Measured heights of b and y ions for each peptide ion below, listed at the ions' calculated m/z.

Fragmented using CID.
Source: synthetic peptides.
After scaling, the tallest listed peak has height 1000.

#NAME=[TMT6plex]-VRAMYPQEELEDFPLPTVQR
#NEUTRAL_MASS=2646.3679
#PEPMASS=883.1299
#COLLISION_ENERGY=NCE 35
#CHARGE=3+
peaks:
425.7440	10 <b5++>,
479.2794	10 <y8++>,
538.2996	40 <b7++>,
600.3464	160 <y5>,
601.3142	60 <y10++>,
602.8209	80 <b8++>,
667.3422	280 <b9++>,
687.4174	20 <b4>,
713.4304	40 <y6>,
723.8843	190 <b10++>,
788.4056	230 <b11++>,
810.4832	480 <y7>,
845.9190	1000 <b12++>,
850.4807	240 <b5>,
919.4532	330 <b13++>,
957.5516	260 <y8>,
967.9796	80 <b14++>,
1024.5216	130 <b15++>,
1046.5065	20 <y17++>,
1072.5786	100 <y9>,
1073.0481	70 <b16++>,
1075.5920	30 <b7>,
1123.5719	20 <b17++>,
1160.0756	30 <y19++>,
1201.6212	80 <y10>,
1204.6346	30 <b8>,
1237.1354	30 <b19++>,
1314.7052	30 <y11>,
1333.6772	20 <b9>,
1443.7478	10 <y12>,
1446.7612	10 <b10>,
1690.8308	10 <b12>,
1837.8992	10 <b13>

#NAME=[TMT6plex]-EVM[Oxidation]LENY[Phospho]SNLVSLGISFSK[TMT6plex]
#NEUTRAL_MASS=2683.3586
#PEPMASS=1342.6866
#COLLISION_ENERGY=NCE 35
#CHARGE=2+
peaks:
376.2757	30 <y1>,
458.2812	120 <b2>,
463.3078	100 <y2>,
605.3166	70 <b3>,
610.3762	110 <y3>,
640.3948	10 <y10++>,
697.4082	350 <y4>,
718.4007	70 <b4>,
740.9323	10 <y12++>,
810.4922	80 <y5>,
847.4433	180 <b5>,
862.4471	20 <y13++>,
867.5137	610 <y6>,
919.4686	10 <y14++>,
961.4862	80 <b6>,
980.5978	250 <y7>,
983.9899	30 <y15++>,
1067.6299	1000 <y8>,
1114.0496	50 <y17++>,
1163.5837	30 <y18++>,
1166.6982	300 <y9>,
1204.5159	150 <b7>,
1279.7823	260 <y10>,
1291.5479	90 <b8>,
1393.8252	90 <y11>,
1405.5908	60 <b9>,
1480.8573	130 <y12>,
1518.6749	210 <b10>,
1617.7433	480 <b11>,
1704.7753	20 <b12>,
1723.8870	70 <y13>,
1817.8594	70 <b13>,
1837.9298	160 <y14>,
1874.8809	40 <b14>,
1987.9650	110 <b15>

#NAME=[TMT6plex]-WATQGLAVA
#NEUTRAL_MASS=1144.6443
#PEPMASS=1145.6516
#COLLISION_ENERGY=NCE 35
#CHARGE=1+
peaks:
416.2495	50 <b1>,
487.2866	80 <b2>,
588.3343	80 <b3>,
716.3929	150 <b4>,
773.4144	240 <b5>,
886.4984	570 <b6>,
957.5355	940 <b7>,
1056.6040	1000 <b8>

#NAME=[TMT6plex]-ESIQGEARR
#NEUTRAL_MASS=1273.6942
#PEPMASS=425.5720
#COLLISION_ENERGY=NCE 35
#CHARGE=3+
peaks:
175.1190	190 <y1>,
201.6322	380 <y3++>,
266.1535	50 <y4++>,
294.6642	70 <y5++>,
331.2201	40 <y2>,
358.6935	40 <y6++>,
359.2128	100 <b1>,
402.2572	80 <y3>,
415.2356	50 <y7++>,
446.2448	290 <b2>,
458.7516	160 <y8++>,
531.2997	70 <y4>,
550.7985	260 <b8++>,
559.3289	1000 <b3>,
588.3212	120 <y5>,
687.3875	60 <b4>,
716.3798	10 <y6>,
744.4089	40 <b5>,
873.4515	130 <b6>,
944.4886	20 <b7>

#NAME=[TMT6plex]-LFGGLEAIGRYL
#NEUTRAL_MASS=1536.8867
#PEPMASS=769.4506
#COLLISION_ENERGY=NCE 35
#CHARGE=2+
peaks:
295.1652	80 <y2>,
343.2543	560 <b1>,
451.2664	30 <y3>,
490.3227	320 <b2>,
508.2878	210 <y4>,
547.3442	170 <b3>,
604.3656	330 <b4>,
621.3719	110 <y5>,
622.3716	720 <b10++>,
692.4090	770 <y6>,
703.9033	380 <b11++>,
717.4497	350 <b5>,
821.4516	160 <y7>,
846.4922	920 <b6>,
917.5294	780 <b7>,
934.5356	70 <y8>,
991.5571	190 <y9>,
1030.6134	420 <b8>,
1048.5786	570 <y10>,
1087.6349	140 <b9>,
1195.6470	1000 <y11>

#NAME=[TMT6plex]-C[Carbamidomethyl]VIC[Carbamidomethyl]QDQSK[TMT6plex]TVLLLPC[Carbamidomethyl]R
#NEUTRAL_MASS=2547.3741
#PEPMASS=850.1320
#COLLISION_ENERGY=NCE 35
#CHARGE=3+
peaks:
273.1469	30 <y4++>,
386.2309	20 <y6++>,
390.2009	90 <b1>,
432.2024	260 <y3>,
486.2890	20 <y8++>,
489.2693	130 <b2>,
545.2864	130 <y4>,
602.3533	160 <b3>,
658.3705	120 <y5>,
664.9179	40 <y9++>,
708.4339	100 <y10++>,
762.3840	100 <b4>,
771.4545	290 <y6>,
772.4632	1000 <y11++>,
789.4127	170 <b9++>,
829.9767	60 <y12++>,
870.5229	70 <y7>,
889.4707	320 <b11++>,
890.4426	60 <b5>,
894.0060	70 <y13++>,
946.0127	240 <b12++>,
971.5707	100 <y8>,
974.0213	220 <y14++>,
1002.5547	480 <b13++>,
1005.4695	560 <b6>,
1030.5634	200 <y15++>,
1059.0968	170 <b14++>,
1080.0975	170 <y16++>,
1107.6232	10 <b15++>,
1133.5281	30 <b7>,
1187.6385	150 <b16++>,
1220.5601	20 <b8>,
1415.8606	20 <y10>,
1543.9192	100 <y11>

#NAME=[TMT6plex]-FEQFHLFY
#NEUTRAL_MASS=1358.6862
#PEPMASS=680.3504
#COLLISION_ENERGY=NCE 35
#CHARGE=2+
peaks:
329.1496	20 <y2>,
459.7372	1000 <b5++>,
506.2812	20 <b2>,
516.2792	990 <b6++>,
579.2925	20 <y4>,
589.8134	750 <b7++>,
634.3398	60 <b3>,
781.4082	270 <b4>,
918.4671	130 <b5>,
1031.5511	50 <b6>

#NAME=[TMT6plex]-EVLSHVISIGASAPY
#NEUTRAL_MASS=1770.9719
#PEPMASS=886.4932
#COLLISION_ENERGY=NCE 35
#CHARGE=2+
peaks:
279.1339	91 <y2>,
504.3080	109 <b7++>,
547.8240	127 <b8++>,
565.2617	36 <y6>,
604.3660	18 <b9++>,
632.8768	418 <b10++>,
658.3973	36 <b4>,
668.3953	509 <b11++>,
707.3904	55 <y14++>,
711.9113	236 <b12++>,
747.4299	182 <b13++>,
765.3777	36 <y8>,
795.4562	1000 <b5>,
894.5247	73 <b6>,
1007.6087	164 <b7>,
1094.6407	36 <b8>,
1207.7247	55 <b9>,
1335.7833	36 <b11>,
1493.8525	73 <b13>

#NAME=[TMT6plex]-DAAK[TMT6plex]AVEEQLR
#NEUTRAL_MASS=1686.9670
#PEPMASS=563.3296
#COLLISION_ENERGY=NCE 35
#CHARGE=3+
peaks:
175.1190	111 <y1>,
273.1557	37 <y4++>,
288.2030	56 <y2>,
345.1971	204 <b1>,
416.2343	278 <b2>,
422.7683	167 <b4++>,
458.2868	407 <b5++>,
487.2714	56 <b3>,
507.8210	278 <b6++>,
545.3042	444 <y4>,
572.3423	593 <b7++>,
601.3588	56 <y8++>,
636.8773	778 <y9++>,
672.3959	629 <y10++>,
674.3468	111 <y5>,
700.8929	1000 <b9++>,
757.4349	500 <b10++>,
773.4152	37 <y6>,
844.4523	74 <y7>,
915.5664	19 <b5>

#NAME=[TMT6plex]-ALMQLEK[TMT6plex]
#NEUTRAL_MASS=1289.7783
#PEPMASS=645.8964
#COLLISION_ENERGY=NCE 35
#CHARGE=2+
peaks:
301.2073	520 <b1>,
376.2757	840 <y1>,
414.2914	690 <b2>,
505.3183	560 <y2>,
545.3318	690 <b3>,
618.4024	790 <y3>,
673.3904	590 <b4>,
746.4610	640 <y4>,
786.4745	450 <b5>,
877.5015	1000 <y5>,
915.5171	730 <b6>,
990.5855	680 <y6>

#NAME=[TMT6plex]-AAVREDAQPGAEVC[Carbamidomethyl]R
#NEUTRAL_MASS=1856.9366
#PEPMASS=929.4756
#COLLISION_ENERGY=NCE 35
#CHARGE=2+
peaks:
301.2073	30 <b1>,
372.2444	50 <b2>,
434.2180	100 <y3>,
471.3128	60 <b3>,
535.7932	20 <b8++>,
563.2606	20 <y4>,
584.3196	20 <b9++>,
612.8303	10 <b10++>,
627.4139	60 <b4>,
634.2977	20 <y5>,
648.3489	20 <b11++>,
691.3192	20 <y6>,
694.3228	20 <y12++>,
712.8702	100 <b12++>,
743.8570	20 <y13++>,
756.4565	60 <b5>,
762.4044	70 <b13++>,
779.3755	20 <y14++>,
788.3719	200 <y7>,
842.4197	110 <b14++>,
871.4835	1000 <b6>,
916.4305	20 <y8>,
942.5206	50 <b7>,
987.4677	960 <y9>,
1070.5792	190 <b8>,
1102.4946	90 <y10>,
1224.6534	10 <b10>,
1231.5372	70 <y11>,
1295.6906	40 <b11>,
1424.7332	140 <b12>,
1523.8015	30 <b13>,
1683.8322	40 <b14>

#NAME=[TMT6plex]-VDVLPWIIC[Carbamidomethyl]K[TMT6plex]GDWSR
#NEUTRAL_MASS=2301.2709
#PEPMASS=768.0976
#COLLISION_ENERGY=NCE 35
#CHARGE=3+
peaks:
329.2386	50 <b1>,
444.2656	280 <b2>,
448.2303	450 <y3>,
489.2719	20 <y6++>,
543.3340	140 <b3>,
563.2573	20 <y4>,
569.2872	40 <y7++>,
620.2787	50 <y5>,
625.8293	50 <y8++>,
656.4180	330 <b4>,
682.3713	50 <y9++>,
753.4708	40 <b5>,
823.9374	300 <y11++>,
842.0070	80 <b10++>,
870.5178	20 <b11++>,
880.4794	110 <y12++>,
928.0312	1000 <b12++>,
930.0136	320 <y13++>,
939.5501	90 <b6>,
977.5366	20 <y6>,
987.5271	80 <y14++>,
1021.0709	40 <b13++>,
1052.6342	60 <b7>,
1064.5869	130 <b14++>,
1137.5673	60 <y7>,
1165.7183	20 <b8>,
1250.6514	60 <y8>,
1363.7354	20 <y9>,
1646.8674	40 <y11>

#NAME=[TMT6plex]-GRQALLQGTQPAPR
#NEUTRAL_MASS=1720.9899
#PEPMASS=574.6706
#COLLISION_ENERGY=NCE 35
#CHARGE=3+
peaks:
175.1190	30 <y1>,
220.6344	10 <y4++>,
222.1500	30 <b2++>,
272.1717	90 <y2>,
286.1793	30 <b3++>,
287.1917	20 <b1>,
321.6979	70 <b4++>,
343.2088	30 <y3>,
378.2399	150 <b5++>,
427.7276	10 <y8++>,
434.7820	130 <b6++>,
440.2616	430 <y4>,
443.2928	70 <b2>,
498.8112	210 <b7++>,
527.3220	80 <b8++>,
540.8116	10 <y10++>,
568.3202	40 <y5>,
577.8458	60 <b9++>,
641.8751	460 <b10++>,
642.3885	430 <b4>,
669.3679	90 <y6>,
690.4015	130 <b11++>,
718.4100	40 <y13++>,
726.3893	1000 <y7>,
755.4725	70 <b5>,
774.4464	110 <b13++>,
854.4479	190 <y8>,
868.5566	60 <b6>,
967.5320	80 <y9>,
996.6152	20 <b7>,
1053.6366	10 <b8>,
1080.6160	20 <y10>,
1151.6531	20 <y11>,
1154.6843	20 <b9>,
1282.7429	20 <b10>

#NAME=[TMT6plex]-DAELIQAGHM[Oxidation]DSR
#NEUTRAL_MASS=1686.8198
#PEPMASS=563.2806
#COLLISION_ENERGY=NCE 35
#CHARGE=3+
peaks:
262.1510	333 <y2>,
331.1398	28 <y5++>,
359.6505	28 <y6++>,
377.1779	28 <y3>,
395.1690	56 <y7++>,
459.1983	42 <y8++>,
515.7404	14 <y9++>,
524.2133	56 <y4>,
545.2769	111 <b3>,
582.8141	42 <b9++>,
656.3318	42 <b10++>,
658.3609	264 <b4>,
661.2722	56 <y5>,
713.8453	1000 <b11++>,
718.2937	125 <y6>,
757.3613	28 <b12++>,
771.4450	139 <b5>,
789.3308	125 <y7>,
899.5035	28 <b6>,
917.3894	42 <y8>,
970.5406	28 <b7>,
1027.5621	28 <b8>